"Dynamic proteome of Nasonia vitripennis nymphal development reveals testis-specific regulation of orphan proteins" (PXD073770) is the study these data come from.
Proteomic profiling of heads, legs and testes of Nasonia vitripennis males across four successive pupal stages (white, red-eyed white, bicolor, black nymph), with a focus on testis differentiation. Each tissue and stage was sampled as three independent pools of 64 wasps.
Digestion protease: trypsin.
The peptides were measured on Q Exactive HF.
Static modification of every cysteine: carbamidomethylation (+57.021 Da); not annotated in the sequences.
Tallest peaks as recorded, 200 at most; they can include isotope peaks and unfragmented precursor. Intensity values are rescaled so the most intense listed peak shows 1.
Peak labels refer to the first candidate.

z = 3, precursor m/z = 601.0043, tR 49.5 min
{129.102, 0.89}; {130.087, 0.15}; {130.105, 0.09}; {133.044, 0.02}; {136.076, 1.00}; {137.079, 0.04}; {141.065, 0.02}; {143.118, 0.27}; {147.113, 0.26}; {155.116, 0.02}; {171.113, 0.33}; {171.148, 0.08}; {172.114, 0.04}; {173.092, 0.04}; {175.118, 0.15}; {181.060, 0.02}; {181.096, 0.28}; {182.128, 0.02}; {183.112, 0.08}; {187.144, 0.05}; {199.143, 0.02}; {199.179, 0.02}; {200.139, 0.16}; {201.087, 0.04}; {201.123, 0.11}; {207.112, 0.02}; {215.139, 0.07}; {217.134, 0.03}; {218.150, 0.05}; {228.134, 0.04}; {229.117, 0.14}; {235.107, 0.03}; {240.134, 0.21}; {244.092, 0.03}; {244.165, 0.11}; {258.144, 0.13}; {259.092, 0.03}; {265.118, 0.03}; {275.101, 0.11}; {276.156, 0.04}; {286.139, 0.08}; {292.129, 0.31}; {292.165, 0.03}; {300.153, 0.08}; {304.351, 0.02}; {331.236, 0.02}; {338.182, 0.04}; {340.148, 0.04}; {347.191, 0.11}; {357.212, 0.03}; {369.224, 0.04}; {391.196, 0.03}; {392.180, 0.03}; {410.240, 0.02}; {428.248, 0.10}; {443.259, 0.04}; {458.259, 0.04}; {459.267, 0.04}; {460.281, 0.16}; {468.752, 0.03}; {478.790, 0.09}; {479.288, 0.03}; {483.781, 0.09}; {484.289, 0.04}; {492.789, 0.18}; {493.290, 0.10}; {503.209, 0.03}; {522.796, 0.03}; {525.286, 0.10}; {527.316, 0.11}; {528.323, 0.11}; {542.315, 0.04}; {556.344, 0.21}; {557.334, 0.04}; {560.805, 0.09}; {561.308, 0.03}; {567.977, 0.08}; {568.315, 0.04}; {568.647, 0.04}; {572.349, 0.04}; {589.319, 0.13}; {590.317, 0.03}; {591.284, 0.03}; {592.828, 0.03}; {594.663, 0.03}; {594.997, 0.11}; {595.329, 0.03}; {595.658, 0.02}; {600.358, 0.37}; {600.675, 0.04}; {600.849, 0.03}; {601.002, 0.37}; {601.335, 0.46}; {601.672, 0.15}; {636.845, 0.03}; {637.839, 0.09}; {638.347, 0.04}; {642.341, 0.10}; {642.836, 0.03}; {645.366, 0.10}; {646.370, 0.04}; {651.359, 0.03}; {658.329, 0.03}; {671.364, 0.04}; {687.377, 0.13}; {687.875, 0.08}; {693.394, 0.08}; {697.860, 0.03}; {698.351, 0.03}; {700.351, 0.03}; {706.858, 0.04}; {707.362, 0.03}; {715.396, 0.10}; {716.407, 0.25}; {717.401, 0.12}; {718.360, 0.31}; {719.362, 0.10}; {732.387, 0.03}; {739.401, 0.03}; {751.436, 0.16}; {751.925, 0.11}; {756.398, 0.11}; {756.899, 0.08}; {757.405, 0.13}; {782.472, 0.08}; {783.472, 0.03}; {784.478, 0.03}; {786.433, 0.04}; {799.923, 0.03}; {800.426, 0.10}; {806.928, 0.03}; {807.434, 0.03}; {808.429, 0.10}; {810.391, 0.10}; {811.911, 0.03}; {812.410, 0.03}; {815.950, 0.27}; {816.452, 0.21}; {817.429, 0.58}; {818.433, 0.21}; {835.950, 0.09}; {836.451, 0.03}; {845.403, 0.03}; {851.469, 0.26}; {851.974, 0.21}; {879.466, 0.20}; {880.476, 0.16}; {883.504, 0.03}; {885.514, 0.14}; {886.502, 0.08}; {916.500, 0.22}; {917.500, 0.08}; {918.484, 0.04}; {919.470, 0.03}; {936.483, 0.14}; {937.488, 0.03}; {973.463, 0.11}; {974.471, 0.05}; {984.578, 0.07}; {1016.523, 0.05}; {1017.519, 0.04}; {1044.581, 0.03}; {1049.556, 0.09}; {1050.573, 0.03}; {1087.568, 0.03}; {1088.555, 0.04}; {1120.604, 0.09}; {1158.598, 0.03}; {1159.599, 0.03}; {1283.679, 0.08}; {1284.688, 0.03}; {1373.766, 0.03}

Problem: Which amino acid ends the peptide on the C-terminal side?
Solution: Residue: lysine (K).

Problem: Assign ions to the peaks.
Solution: {"147.113": "y1+", "276.156": "y2+", "347.191": "y3+", "460.281": "y4+", "589.319": "y5+", "718.360": "y6+", "817.429": "y7+", "916.500": "y8+", "1044.581": "y9+", "522.796": "y9++", "637.839": "y11++", "1373.766": "y12+", "687.377": "y12++", "751.436": "y13++", "815.950": "y14++", "851.469": "y15++", "567.977": "y15+++", "171.113": "b2+", "300.153": "b3+", "428.248": "b4+", "527.316": "b5+", "757.405": "b7+", "885.514": "b8+", "443.259": "b8++", "984.578": "b9+", "492.789": "b9++", "542.315": "b10++", "671.364": "b12++", "129.102": "y1-H2O+", "130.087": "y1-NH3+", "258.144": "y2-H2O+", "700.351": "y6-H2O+", "806.928": "y14-H2O++", "410.240": "b4-H2O+", "739.401": "b7-H2O+", "483.781": "b9-H2O++", "143.118": "a2+", "594.997": "precursor-H2O+++", "601.002": "precursor+++", "357.212": "int(EKV)", "458.259": "int(EKVT)", "130.105": "y1-H2O+ 13C", "172.114": "b2+ 13C", "493.290": "b9++ 13C", "568.315": "y15+++ 13C", "568.647": "y15+++ 13C2", "590.317": "y5+ 13C", "595.329": "precursor-H2O+++ 13C", "595.658": "precursor-H2O+++ 13C2", "601.335": "precursor+++ 13C", "601.672": "precursor+++ 13C2", "687.875": "y12++ 13C", "719.362": "y6+ 13C", "807.434": "y14-H2O++ 13C", "816.452": "y14++ 13C", "818.433": "y7+ 13C", "851.974": "y15++ 13C", "917.500": "y8+ 13C"}

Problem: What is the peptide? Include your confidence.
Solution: VAEKVTEKVVEEIAEK - confident
Probably mixed in: KADVILAAHYASQAALR, charge 3, m/z 600.01; its peaks: y1+ 175.118, b2+ 200.139, y6+ 645.366, y7+ 716.407, b8+ 782.472, y8+ 879.466, y9+ 1016.523, y10+ 1087.568, y11+ 1158.598